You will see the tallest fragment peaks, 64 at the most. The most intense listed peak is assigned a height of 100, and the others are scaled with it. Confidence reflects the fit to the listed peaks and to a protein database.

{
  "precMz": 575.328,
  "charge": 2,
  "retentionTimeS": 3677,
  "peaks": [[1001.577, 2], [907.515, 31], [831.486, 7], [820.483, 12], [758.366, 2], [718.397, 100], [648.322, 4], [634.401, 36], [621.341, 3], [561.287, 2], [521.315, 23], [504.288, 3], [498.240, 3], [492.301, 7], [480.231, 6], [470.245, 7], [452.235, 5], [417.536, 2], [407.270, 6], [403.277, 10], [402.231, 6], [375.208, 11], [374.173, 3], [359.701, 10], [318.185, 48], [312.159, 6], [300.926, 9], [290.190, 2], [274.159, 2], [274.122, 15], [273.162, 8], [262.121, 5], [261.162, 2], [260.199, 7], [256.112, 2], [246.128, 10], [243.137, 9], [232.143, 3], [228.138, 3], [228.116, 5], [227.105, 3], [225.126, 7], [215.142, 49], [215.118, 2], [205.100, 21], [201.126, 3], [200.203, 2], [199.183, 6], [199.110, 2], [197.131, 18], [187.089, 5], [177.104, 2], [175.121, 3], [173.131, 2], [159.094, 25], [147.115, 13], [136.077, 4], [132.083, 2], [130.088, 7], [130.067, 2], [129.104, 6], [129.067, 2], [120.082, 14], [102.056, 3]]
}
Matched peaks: 147.115 = y1+ +K, 260.199 = y2+ +I, 407.270 = y3+ +F, 521.315 = y4+ +N, 261.162 = y4++, 634.401 = y5+ +I, 820.483 = y6+ +W, 907.515 = y7+ +S, 243.137 = b2+ +EL, 129.104 = y1-H2O+, 130.088 = y1-NH3+, 504.288 = y4-NH3+, 402.231 = y6-NH3++, 225.126 = b2-H2O+, 312.159 = b3-H2O+, 498.240 = b4-H2O+, 102.056 = a1+, 215.142 = a2+, 173.131 = internal LS-CO, 201.126 = internal LS, 228.138 = internal IN, 246.128 = internal SW-CO, 256.112 = internal SW-H2O, 262.121 = internal NF, 274.122 = internal SW, 375.208 = internal INF, 561.287 = internal WINF, 120.082 = F immonium, 159.094 = W immonium
Peptide: ELSWINFIK (99%)
Modifications: none; Elemental formula: C56H84N12O14; Theoretical neutral mass: 1148.6230 Da; Share of listed intensity explained: 50%; Backbone bonds with an ion: 7 of 8; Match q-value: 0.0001; Precursor neutral mass: 1148.641 Da

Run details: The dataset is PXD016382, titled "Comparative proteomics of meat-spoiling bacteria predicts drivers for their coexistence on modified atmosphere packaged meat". Sample conditions: material: bacterial cells; medium: meat simulation medium; time: exponential growth phase. The sample was digested using trypsin. MS2 spectra: HCD, acquired on Q Exactive HF-X.